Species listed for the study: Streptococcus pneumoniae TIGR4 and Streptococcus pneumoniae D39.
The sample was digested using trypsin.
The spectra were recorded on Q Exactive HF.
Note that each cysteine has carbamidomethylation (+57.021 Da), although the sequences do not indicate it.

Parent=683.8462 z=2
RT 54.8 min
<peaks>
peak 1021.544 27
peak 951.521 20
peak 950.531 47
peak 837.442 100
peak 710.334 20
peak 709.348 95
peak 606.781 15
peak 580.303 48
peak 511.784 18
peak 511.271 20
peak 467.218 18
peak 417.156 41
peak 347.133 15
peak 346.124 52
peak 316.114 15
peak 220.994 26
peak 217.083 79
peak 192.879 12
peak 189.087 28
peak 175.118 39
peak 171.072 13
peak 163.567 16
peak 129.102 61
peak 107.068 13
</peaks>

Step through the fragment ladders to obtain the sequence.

The precursor's neutral mass is 1365.678 Da, given m/z 683.8462 and charge 2+.

y series, read from the C-terminus, starting from water plus a proton (19.018):
y1 175.118: +156.100 = R
y3 467.218: +292.100 = a gap that may be E + Y (this step gives no order)
y4 580.303: +113.085 = L/I
y5 709.348: +129.045 = E
y6 837.442: +128.094 = K
y7 950.531: +113.089 = L/I
The last y ion falls 416.15 short of MH+, which corresponds to a stretch that the mass alone does not identify

b ladder (N-terminus first), start = proton (1.007):
b2 217.083: +216.076 = a gap that may be D + T, or E + S (this step gives no order)
b3 346.124: +129.041 = E
b4 417.156: +71.032 = A

Combined: [216.076]EALKEL[292.100]R. These steps give only the mass of each gap. Read L as L or I.

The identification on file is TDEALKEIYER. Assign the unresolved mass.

TD weighs 216.075, for the gap of 216.076.
YE weighs 292.106, for the gap of 292.100.
Peptide mass: 1365.678 Da (calculated).

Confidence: very strong
Assignments:
| m/z | ion |
|---|---|
| 837.442 | y6 |
| 709.348 | y5 |
| 217.083 | b2 |
| 346.124 | b3 |
| 580.303 | y4 |
| 950.531 | y7 |
| 417.156 | b4 |
| 175.118 | y1 |
| 189.087 | a2 |
| 1021.544 | y8 |
| 467.218 | y3 |
| 316.114 | internal DEA |